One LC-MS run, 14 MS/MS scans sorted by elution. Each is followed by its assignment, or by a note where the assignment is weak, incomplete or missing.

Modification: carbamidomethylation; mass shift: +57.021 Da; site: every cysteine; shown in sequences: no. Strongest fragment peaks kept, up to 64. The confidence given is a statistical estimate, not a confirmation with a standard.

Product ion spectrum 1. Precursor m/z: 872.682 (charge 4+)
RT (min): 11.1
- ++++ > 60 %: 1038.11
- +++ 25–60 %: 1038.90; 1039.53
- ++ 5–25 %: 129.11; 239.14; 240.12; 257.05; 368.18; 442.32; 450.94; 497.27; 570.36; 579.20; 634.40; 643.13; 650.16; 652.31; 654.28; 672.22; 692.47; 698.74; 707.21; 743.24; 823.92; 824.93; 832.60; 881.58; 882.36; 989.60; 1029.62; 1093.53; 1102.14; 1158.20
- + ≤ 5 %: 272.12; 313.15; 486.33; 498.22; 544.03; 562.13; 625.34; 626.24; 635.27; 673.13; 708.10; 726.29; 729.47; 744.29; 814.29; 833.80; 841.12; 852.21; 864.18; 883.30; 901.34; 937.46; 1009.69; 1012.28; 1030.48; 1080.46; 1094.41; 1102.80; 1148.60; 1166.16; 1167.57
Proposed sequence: N[+0.9840]GDKQQAGTQQQQPSQVQQQQAAQQQQPKPR
Assignment confidence: 0.90
Close rivals: NGDKQ[+0.9840]QAGTQQQQPSQVQQQQAAQQQQPKPR [0.05]
Cleavages seen: 15 of 30 | Neutral mass: 3486.699 Da
Labelled peaks, assuming the first: 272.12 y2, 497.27 y4, 625.34 y5, 881.58 y7, 1009.69 y8, 1080.46 y9, 832.60 y14^2, 882.36 y15^2, 989.60 y17^2, 1038.11 y18^2, 692.47 y18^3, 1102.14 y19^2, 1166.16 y20^2, 672.22 b6, 743.24 b7, 901.34 b9, 643.13 b12^2, 707.21 b13^2, 726.29 b7-NH3, 442.32 b9-H2O^2, 634.40 b12-H2O^2, 1093.53 y19-NH3^2 or y19-H2O^2, 498.22 y4 13C, 673.13 b6 13C, 744.29 b7 13C

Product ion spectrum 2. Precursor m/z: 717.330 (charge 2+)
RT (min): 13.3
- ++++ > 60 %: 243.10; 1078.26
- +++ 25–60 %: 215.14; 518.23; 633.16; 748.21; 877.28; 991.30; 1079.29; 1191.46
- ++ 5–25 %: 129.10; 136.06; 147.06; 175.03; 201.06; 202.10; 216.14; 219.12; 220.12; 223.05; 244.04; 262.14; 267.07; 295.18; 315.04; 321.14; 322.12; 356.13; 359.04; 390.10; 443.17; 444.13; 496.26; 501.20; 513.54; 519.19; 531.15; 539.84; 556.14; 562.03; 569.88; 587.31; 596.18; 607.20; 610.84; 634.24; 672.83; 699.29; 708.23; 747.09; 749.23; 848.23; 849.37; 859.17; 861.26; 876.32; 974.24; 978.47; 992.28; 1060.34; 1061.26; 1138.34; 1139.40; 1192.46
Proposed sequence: IELSNEN[+0.9840]DQQSR
Assignment confidence: 0.90
Close rivals: nothing close
Cleavages seen: 10 of 11 | Neutral mass: 1432.645 Da
Labelled peaks: 175.03 y1, 262.14 y2, 390.10 y3, 518.23 y4, 633.16 y5, 748.21 y6, 877.28 y7, 991.30 y8, 496.26 y8^2, 1078.26 y9, 539.84 y9^2, 1191.46 y10, 596.18 y10^2, 243.10 b2, 356.13 b3, 443.17 b4, 501.20 y4-NH3, 974.24 y8-NH3, 1060.34 y9-H2O, 1061.26 y9-NH3, 587.31 y10-H2O^2, 215.14 a2, 708.23 parent-H2O^2, 519.19 y4 13C, 634.24 y5 13C, 749.23 y6 13C, 992.28 y8 13C, 1079.29 y9 13C, 1192.46 y10 13C

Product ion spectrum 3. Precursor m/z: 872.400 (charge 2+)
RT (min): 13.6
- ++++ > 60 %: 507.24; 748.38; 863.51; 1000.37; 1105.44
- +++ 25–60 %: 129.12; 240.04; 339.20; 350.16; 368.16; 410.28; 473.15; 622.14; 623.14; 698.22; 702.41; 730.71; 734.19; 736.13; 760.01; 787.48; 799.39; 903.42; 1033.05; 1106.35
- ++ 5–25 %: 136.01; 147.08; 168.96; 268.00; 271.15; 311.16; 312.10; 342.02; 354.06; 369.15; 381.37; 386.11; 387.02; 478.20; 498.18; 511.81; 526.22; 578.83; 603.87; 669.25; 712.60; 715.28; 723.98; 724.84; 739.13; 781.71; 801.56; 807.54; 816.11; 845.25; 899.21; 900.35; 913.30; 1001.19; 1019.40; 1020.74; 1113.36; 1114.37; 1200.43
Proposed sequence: FTHSASLTYNN[+0.9840]GSTSR
Assignment confidence: 0.98
Close rivals: nothing close
Cleavages seen: 10 of 15 | Neutral mass: 1742.785 Da
Labelled peaks: 507.24 y5, 622.14 y6, 736.13 y7, 899.21 y8, 1000.37 y9, 1113.36 y10, 1200.43 y11, 748.38 y14^2, 386.11 b3, 473.15 b4, 845.25 b8, 368.16 b3-H2O, 526.22 b5-H2O, 1105.44 b10-NH3, 863.51 parent-H2O^2, 136.01 imm Y, 1001.19 y9 13C, 1106.35 b10-NH3 13C

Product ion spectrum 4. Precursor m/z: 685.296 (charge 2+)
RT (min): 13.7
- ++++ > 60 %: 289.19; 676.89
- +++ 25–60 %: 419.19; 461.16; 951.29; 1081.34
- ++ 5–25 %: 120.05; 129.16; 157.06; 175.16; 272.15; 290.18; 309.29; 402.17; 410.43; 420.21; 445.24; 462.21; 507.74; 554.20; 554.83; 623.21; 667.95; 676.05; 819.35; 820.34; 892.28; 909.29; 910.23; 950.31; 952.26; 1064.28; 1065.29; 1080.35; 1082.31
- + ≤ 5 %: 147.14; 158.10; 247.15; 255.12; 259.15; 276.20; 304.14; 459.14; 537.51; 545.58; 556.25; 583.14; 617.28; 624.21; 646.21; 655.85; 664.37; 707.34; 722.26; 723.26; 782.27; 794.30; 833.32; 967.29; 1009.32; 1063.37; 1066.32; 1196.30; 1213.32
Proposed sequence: RFDGFGNN[+0.9840]GDNR
Assignment confidence: 0.99
Close rivals: nothing close
Cleavages seen: 8 of 11 | Neutral mass: 1368.577 Da
Labelled peaks: 175.16 y1, 289.19 y2, 461.16 y4, 951.29 y9, 1213.32 y11, 304.14 b2, 419.19 b3, 623.21 b5, 794.30 b7, 909.29 b8, 1081.34 b10, 157.06 y1-H2O, 272.15 y2-NH3, 402.17 b3-NH3, 459.14 b4-NH3, 892.28 b8-NH3, 1063.37 b10-H2O, 1064.28 b10-NH3, 129.16 a1, 276.20 a2, 676.05 parent-H2O^2, 120.05 imm F, 420.21 b3 13C, 462.21 y4 13C, 910.23 b8 13C, 952.26 y9 13C, 1065.29 b10-NH3 13C, 1082.31 b10 13C

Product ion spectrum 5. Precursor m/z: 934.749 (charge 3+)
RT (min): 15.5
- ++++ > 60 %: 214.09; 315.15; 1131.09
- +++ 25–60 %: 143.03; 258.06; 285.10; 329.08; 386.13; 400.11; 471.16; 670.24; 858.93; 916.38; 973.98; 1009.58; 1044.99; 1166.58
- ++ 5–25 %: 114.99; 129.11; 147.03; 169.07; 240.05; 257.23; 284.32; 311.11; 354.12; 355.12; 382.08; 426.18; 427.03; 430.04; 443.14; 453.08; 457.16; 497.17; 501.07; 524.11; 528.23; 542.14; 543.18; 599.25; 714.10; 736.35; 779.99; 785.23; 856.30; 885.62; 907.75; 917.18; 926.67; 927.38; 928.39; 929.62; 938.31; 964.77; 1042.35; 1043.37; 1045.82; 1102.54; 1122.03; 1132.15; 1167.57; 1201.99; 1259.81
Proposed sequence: AAAADAAGDAADN[+0.9840]GTSKDGEDAADAAAAAPAK
Assignment confidence: 0.95
Close rivals: nothing close
Cleavages seen: 20 of 31 | Neutral mass: 2801.225 Da
Labelled peaks: 147.03 y1, 315.15 y3, 386.13 y4, 457.16 y5, 528.23 y6, 670.24 y8, 927.38 y11, 1042.35 y12, 736.35 y16^2, 779.99 y17^2, 858.93 y19^2, 916.38 y20^2, 1044.99 y23^2, 1131.09 y25^2, 1166.58 y26^2, 1201.99 y27^2, 1259.81 y28^2, 143.03 b2, 214.09 b3, 285.10 b4, 400.11 b5, 471.16 b6, 542.14 b7, 714.10 b9, 785.23 b10, 938.31 b21^2, 129.11 y1-H2O, 1122.03 y25-H2O^2, 382.08 b5-H2O, 453.08 b6-H2O, 524.11 b7-H2O, 114.99 a2, 443.14 a6, 599.25 y7 or b8, 856.30 b11 or y10, 973.98 y21^2 or b22^2, 1009.58 y22^2 or b23^2, 1102.54 y24^2 or b25^2, 543.18 b7 13C, 1043.37 y12 13C

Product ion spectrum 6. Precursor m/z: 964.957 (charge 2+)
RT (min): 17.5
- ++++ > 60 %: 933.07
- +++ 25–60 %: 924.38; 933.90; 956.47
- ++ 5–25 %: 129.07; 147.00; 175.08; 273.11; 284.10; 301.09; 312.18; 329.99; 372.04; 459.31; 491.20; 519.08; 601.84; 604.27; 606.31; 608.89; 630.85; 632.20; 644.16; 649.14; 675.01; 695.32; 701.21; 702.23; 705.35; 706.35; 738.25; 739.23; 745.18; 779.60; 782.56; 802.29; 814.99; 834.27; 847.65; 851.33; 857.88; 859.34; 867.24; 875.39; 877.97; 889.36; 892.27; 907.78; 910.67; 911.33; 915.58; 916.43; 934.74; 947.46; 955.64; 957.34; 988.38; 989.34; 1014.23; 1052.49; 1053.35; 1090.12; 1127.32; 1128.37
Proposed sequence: N[+0.9840]GQAFLSGTHLTGGGAM[+15.9949]HR
Assignment confidence: 0.90
Close rivals: nothing close
Cleavages seen: 12 of 18 | Neutral mass: 1927.899 Da
Labelled peaks: 175.08 y1, 312.18 y2, 459.31 y3, 644.16 y6, 802.29 y8, 915.58 y9, 1052.49 y10, 779.60 y15^2, 814.99 y16^2, 907.78 y18^2, 301.09 b3, 372.04 b4, 519.08 b5, 632.20 b6, 1014.23 b10, 1127.32 b11, 284.10 b3-NH3, 859.34 b9-H2O, 273.11 a3, 491.20 a5, 604.27 a6, 916.43 y9 13C

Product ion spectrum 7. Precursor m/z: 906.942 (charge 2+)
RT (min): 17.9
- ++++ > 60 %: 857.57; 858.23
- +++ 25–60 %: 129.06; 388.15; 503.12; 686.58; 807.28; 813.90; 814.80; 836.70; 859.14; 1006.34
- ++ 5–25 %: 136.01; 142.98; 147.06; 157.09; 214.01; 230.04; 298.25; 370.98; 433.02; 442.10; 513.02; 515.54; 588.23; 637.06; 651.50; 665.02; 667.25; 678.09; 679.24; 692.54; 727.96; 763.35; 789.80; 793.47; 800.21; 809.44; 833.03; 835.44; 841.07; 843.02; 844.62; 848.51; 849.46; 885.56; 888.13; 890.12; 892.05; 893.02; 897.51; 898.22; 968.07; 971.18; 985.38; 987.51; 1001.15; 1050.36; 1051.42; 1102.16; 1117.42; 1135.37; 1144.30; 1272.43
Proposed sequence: AAALDVHENEPYN[+0.9840]GALK
Assignment confidence: 0.98
Close rivals: nothing close
Cleavages seen: 10 of 16 | Neutral mass: 1811.869 Da
Labelled peaks: 147.06 y1, 388.15 y4, 503.12 y5, 763.35 y7, 1006.34 y9, 1135.37 y10, 1272.43 y11, 142.98 b2, 214.01 b3, 442.10 b5, 807.28 b8, 1050.36 b10, 129.06 y1-H2O, 1117.42 y10-H2O, 136.01 imm Y, 1051.42 b10 13C

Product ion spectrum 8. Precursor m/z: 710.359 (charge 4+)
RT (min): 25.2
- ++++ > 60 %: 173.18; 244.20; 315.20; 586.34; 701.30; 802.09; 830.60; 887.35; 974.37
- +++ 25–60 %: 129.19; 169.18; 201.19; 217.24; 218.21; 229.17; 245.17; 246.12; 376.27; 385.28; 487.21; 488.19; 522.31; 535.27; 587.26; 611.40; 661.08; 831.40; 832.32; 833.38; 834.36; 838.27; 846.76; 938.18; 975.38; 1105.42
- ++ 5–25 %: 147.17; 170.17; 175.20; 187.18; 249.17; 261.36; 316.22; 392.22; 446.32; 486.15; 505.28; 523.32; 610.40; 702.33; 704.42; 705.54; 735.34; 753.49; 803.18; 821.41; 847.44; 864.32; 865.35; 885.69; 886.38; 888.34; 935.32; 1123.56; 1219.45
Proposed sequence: IMTFVGGPCSQGPGQVVDDELKHPIR isolated at M+1
Assignment confidence: 0.99
Close rivals: nothing close
Cleavages seen: 11 of 25 | Neutral mass: 2837.407 Da (M+1 peak)
Labelled peaks: 175.20 y1, 385.28 y3, 522.31 y4, 611.40 y10^2, 661.08 y11^2, 753.49 y13^2, 802.09 y14^2, 535.27 y14^3, 830.60 y15^2, 938.18 y17^2, 1123.56 y21^2, 865.35 y24^3, 505.28 y4-NH3, 821.41 y15-H2O^2, 885.69 y16-H2O^2, 217.24 a2, 523.32 y4 13C

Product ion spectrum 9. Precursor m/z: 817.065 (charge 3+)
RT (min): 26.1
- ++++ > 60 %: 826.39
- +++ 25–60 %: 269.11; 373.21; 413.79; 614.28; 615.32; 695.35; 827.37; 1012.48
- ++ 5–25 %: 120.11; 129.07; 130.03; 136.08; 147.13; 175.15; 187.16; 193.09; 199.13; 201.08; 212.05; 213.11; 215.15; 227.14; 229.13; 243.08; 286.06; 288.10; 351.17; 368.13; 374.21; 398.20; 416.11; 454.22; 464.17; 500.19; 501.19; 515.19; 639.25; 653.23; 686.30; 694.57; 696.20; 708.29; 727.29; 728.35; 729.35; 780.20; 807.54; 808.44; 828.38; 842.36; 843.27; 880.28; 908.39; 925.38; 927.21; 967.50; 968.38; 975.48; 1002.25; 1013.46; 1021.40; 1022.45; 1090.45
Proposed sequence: HMFVVLDCSESMSVPDLKPTR isolated at M+1
Assignment confidence: 0.99
Close rivals: nothing close
Cleavages seen: 13 of 20 | Neutral mass: 2448.173 Da (M+1 peak)
Labelled peaks: 175.15 y1, 373.21 y3, 187.16 y3^2, 501.19 y4, 729.35 y6, 826.39 y7, 413.79 y7^2, 925.38 y8, 1012.48 y9, 967.50 y17^2, 1090.45 y19^2, 269.11 b2, 416.11 b3, 515.19 b4, 727.29 b6, 842.36 b7, 653.23 b11^2, 808.44 y7-H2O, 614.28 y5 or b5, 120.11 imm F, 728.35 b6 13C, 827.37 y7 13C, 1013.46 y9 13C

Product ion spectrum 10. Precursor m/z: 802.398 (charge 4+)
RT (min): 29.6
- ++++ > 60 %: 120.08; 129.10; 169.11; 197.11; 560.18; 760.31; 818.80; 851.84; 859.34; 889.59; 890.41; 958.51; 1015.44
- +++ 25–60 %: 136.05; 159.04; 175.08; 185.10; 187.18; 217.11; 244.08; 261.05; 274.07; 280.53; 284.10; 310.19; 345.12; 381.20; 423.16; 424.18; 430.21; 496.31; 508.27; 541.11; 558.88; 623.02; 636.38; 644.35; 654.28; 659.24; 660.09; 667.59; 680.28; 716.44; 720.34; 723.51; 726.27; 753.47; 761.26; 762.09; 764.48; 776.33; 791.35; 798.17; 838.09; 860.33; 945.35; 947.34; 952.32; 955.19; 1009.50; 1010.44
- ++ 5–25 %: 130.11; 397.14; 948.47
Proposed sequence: AGESPVLVYDCVHSYLGN[+0.9840]GATGVVTVHTFR
Assignment confidence: 0.70
Close rivals: AGESPVLVYDCVHSYLGNGATGVVTVHTFR isolated at M+1 [0.20]
Neutral mass: 3205.563 Da
Labelled peaks, assuming the first: 175.08 y1, 423.16 y3, 560.18 y4, 280.53 y4^2, 659.24 y5, 760.31 y6, 859.34 y7, 958.51 y8, 1015.44 y9, 508.27 y9^2, 680.28 y13^2, 890.41 y17^2, 726.27 y20^3, 764.48 y21^3, 818.80 y22^3, 851.84 y23^3, 129.10 b2, 345.12 b4, 541.11 b6, 654.28 b7, 1010.44 b19^2, 838.09 y16-H2O^2, 798.17 parent-H2O^4, 120.08 imm F, 136.05 imm Y, 761.26 y6 13C, 860.33 y7 13C

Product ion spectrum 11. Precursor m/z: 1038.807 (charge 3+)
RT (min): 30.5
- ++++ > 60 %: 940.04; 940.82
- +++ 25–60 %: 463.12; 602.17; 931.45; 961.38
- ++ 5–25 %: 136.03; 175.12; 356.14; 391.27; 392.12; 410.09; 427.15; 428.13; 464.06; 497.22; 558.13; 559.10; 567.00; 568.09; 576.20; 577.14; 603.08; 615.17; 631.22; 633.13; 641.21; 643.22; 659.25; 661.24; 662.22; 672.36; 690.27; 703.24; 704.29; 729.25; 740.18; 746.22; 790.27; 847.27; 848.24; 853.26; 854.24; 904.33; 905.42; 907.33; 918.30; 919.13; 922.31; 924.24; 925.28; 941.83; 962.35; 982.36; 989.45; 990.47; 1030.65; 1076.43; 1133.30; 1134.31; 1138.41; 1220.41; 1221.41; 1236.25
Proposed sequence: DLYALGGYAGGVVPGSNAMTSGN[+0.9840]GGGSTPNSER
Assignment confidence: 0.90
Close rivals: nothing close
Cleavages seen: 20 of 32 | Neutral mass: 3113.399 Da
Labelled peaks: 175.12 y1, 602.17 y5, 703.24 y6, 790.27 y7, 847.27 y8, 904.33 y9, 961.38 y10, 1076.43 y11, 1133.30 y12, 1220.41 y13, 661.24 y14^2, 940.04 y20^2, 989.45 y21^2, 392.12 b3, 463.12 b4, 576.20 b5, 633.13 b6, 690.27 b7, 853.26 b8, 924.24 b9, 615.17 b6-H2O, 907.33 b9-NH3, 982.36 b21-H2O^2, 136.03 imm Y, 464.06 b4 13C, 603.08 y5 13C, 848.24 y8 13C, 854.24 b8 13C, 962.35 y10 13C, 1134.31 y12 13C, 1221.41 y13 13C

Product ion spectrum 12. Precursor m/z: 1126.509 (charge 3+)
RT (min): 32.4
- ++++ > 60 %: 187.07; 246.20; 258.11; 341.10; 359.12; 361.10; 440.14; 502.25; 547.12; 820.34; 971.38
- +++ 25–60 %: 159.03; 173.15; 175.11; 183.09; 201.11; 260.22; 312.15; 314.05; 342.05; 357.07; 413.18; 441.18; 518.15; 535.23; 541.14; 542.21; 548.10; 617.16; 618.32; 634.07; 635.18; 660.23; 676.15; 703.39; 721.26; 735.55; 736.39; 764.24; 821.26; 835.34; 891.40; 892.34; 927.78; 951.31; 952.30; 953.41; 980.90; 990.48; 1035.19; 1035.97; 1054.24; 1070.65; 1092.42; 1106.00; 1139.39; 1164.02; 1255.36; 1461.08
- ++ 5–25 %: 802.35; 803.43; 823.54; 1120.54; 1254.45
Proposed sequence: GEATVTYDDTNAAQSAIEWFDGRDFN[+0.9840]GNAIK
Assignment confidence: 0.98
Close rivals: nothing close
Cleavages seen: 15 of 30 | Neutral mass: 3376.505 Da
Labelled peaks: 260.22 y2, 502.25 y5, 617.16 y6, 764.24 y7, 1092.42 y10, 835.34 y14^2, 927.78 y16^2, 971.38 y17^2, 1035.19 y18^2, 1070.65 y19^2, 1106.00 y20^2, 1461.08 y26^2, 187.07 b2, 258.11 b3, 359.12 b4, 341.10 b4-H2O, 440.14 b5-H2O or y8^2, 518.15 y9^2 or b10-H2O^2, 1120.54 parent-H2O^3, 159.03 imm W

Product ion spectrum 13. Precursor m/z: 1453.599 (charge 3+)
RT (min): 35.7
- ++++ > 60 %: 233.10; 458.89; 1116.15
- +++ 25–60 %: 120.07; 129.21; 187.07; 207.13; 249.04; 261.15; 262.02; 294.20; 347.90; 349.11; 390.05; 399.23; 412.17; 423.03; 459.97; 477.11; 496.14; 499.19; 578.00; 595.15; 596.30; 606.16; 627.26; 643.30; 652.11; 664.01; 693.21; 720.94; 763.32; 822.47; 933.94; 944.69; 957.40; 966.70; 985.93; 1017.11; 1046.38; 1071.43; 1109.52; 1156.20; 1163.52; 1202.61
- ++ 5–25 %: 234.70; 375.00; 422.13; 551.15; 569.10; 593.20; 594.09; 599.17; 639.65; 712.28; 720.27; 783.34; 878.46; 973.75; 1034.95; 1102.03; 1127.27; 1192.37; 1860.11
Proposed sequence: EMFSFN[+0.9840]PDLVDDGPMEEGDAAFDVYNREDDDDNAVEFK
Assignment confidence: 0.40
Close rivals: EMFSFNPDLVDDGPMEEGDAAFDVYN[+0.9840]REDDDDNAVEFK [0.10]
Neutral mass: 4357.775 Da
Labelled peaks, assuming the first: 294.20 y2, 423.03 y3, 593.20 y5, 822.47 y7, 261.15 b2, 129.21 y1-H2O, 390.05 b3-H2O, 477.11 b4-H2O, 233.10 a2, 783.34 y20^3 or b14^2, 120.07 imm F

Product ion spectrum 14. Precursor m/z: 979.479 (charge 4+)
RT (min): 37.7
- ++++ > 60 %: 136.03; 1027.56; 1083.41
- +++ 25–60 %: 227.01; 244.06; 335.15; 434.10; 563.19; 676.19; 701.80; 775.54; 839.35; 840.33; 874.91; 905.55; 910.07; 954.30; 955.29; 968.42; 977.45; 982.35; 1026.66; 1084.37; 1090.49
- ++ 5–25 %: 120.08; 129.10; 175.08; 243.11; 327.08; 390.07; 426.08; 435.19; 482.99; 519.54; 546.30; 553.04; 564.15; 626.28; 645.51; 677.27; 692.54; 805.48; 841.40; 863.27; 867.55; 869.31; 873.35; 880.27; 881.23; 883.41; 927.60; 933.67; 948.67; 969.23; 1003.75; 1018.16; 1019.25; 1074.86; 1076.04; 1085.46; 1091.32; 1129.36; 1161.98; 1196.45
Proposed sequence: LKGPEHIINTADLFEMSGVIPEYYLEDYLEVCR isolated at M+1
Assignment confidence: 0.50
Close rivals: LKGPEHIIN[+0.9840]TADLFEMSGVIPEYYLEDYLEVCR [0.25]
Neutral mass: 3913.887 Da (M+1 peak)
Labelled peaks, assuming the first: 175.08 y1, 335.15 y2, 434.10 y3, 563.19 y4, 676.19 y5, 839.35 y6, 954.30 y7, 1083.41 y8, 1196.45 y9, 874.91 y13^2, 645.51 b12^2, 701.80 b13^2, 905.55 b16^2, 977.45 b18^2, 968.42 b18-H2O^2, 1018.16 b19-H2O^2, 775.54 b14^2 or b7, 120.08 imm F, 136.03 imm Y, 564.15 y4 13C, 677.27 y5 13C, 1084.37 y8 13C

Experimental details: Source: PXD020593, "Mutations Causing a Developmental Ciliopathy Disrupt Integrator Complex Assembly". The study's record names Drosophila melanogaster and Homo sapiens. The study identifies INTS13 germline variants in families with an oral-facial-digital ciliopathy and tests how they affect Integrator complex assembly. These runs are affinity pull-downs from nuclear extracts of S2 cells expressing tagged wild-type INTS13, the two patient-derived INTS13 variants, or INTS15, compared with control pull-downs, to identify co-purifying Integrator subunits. Sample details: strain: S2. Proteolytic enzyme: trypsin. The instrument used was Orbitrap Fusion. Fragments were measured at unit resolution, so match them within 0.5 m/z.